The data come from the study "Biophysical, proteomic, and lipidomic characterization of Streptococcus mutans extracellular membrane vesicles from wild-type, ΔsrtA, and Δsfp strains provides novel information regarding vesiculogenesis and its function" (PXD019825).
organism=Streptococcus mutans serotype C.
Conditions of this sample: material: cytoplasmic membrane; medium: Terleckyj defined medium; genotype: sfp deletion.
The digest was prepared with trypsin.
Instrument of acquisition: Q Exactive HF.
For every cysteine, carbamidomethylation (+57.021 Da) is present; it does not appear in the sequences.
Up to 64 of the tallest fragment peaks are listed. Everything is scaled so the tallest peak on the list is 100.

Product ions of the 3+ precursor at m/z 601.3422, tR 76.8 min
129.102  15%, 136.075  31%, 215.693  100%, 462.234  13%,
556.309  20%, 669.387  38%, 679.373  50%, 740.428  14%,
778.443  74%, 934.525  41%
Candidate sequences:
* KLDAQIAQGVVSINAFK - 0.90
Modified residues: none; Theoretical neutral mass: 1801.0098 Da; Matched intensity: 67%; Backbone bonds with an ion: 6 of 16; Organism: Streptococcus mutans; Order not shown by the fragments: K1-Q5, G9-V10, S12-K17
What each peak is:
129.102  15% y_1-18, 136.075  31% n/a, 215.693  100% n/a, 462.234  13% y_4-17,
556.309  20% b_5, 669.387  38% b_6, 679.373  50% y_6, 740.428  14% b_7,
778.443  74% y_7, 934.525  41% y_9